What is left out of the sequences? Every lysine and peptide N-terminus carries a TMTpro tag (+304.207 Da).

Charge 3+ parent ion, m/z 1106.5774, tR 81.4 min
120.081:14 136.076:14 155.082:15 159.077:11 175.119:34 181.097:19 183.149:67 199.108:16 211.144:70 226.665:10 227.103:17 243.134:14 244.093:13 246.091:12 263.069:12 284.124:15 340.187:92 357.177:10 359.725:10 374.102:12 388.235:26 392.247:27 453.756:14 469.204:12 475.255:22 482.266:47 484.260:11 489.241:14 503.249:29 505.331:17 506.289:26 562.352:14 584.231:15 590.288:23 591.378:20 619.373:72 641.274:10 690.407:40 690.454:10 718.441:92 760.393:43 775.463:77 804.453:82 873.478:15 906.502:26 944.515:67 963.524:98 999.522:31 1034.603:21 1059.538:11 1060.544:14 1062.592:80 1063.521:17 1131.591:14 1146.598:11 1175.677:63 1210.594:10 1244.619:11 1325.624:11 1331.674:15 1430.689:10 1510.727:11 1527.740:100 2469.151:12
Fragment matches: 175.12 = y1; 489.24 = y4; 590.29 = y5; 760.39 = y7; 873.48 = y8; 944.52 = y9; 1059.54 = y10; 1244.62 = y12; 1430.69 = y14; 1527.74 = y15; 392.25 = b1; 506.29 = b2; 619.37 = b3; 718.44 = b4; 775.46 = b5; 906.50 = b6; 963.52 = b7; 1062.59 = b8; 1175.68 = b9; 1063.52 = y20-NH3++; 591.38 = a3; 1034.60 = a8; 155.08 = PG internal; 159.08 = TG internal; 183.15 = IP-CO internal; 211.14 = IP internal; 243.13 = LE internal; 244.09 = EN internal; 246.09 = GMG internal; 284.12 = PGE internal; 340.19 = PLE internal; 357.18 = DALG internal; 469.20 = PGENA internal; 503.25 = PLEY internal; 584.23 = PGENAD internal; 136.08 = imm(Y); 1060.54 = y10 isotope
Possible identities:
1. SNLVGMGVIPLEYLPGENADALGLTGQER (0.99)
Mass error: -5.8 ppm
Bonds covered: 19 of 28
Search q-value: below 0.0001
Protein match: Cytoplasmic aconitate hydratase (ACO1, P21399)
Protein positions: 806-834
Taxon: Homo sapiens

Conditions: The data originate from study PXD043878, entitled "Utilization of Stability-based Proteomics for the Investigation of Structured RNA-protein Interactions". Species sampled: Homo sapiens. Conditions of this sample: strain: LNCaP; material: nuclear lysate. enzyme=trypsin. Peptides were fragmented with HCD and the spectra were recorded on Orbitrap Exploris 480.